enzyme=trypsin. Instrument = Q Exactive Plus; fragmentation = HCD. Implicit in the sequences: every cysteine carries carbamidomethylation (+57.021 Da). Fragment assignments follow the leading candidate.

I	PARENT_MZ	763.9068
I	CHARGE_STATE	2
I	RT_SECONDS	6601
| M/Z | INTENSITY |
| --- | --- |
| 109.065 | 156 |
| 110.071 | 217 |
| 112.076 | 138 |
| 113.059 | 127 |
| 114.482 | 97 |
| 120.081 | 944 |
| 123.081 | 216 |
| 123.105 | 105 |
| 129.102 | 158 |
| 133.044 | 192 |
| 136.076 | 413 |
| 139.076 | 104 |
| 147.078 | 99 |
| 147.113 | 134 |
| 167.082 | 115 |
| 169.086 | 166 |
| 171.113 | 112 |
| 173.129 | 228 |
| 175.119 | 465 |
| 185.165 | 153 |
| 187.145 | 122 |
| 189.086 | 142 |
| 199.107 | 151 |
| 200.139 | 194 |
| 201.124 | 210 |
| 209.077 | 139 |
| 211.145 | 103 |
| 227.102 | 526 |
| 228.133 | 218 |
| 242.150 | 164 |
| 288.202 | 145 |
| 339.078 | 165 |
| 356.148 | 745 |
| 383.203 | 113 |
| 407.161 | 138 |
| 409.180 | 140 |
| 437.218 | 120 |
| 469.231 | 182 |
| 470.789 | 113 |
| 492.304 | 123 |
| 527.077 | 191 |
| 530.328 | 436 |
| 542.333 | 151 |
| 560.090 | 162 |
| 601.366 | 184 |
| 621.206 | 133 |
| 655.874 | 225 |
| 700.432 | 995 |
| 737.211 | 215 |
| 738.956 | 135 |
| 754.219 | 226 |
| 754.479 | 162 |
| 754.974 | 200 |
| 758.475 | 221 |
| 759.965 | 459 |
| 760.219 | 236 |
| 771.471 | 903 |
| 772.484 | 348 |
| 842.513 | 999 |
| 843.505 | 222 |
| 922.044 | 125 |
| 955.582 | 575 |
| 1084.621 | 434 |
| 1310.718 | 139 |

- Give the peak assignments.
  {"y1": 175.119, "y2": 288.202, "y4": 530.328, "y6": 700.432, "y7": 771.471, "y8": 842.513, "y9": 955.582, "y10": 1084.621, "y12": 1310.718, "y12++": 655.874, "a2": 189.086, "int AGI": 242.150, "int PEEL": 469.231}

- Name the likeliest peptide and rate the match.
  1) DTPEELAAGILELR (99%)

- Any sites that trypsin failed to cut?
  No site was missed.

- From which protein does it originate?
  Sperm tail domain-containing protein (GL50803_0016237, A8BRG3, Giardia intestinalis), residues 128 to 141.

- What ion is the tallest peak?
  mz=842.513; ion=y8; description=the last 8 residues (AAGILELR), charge 1+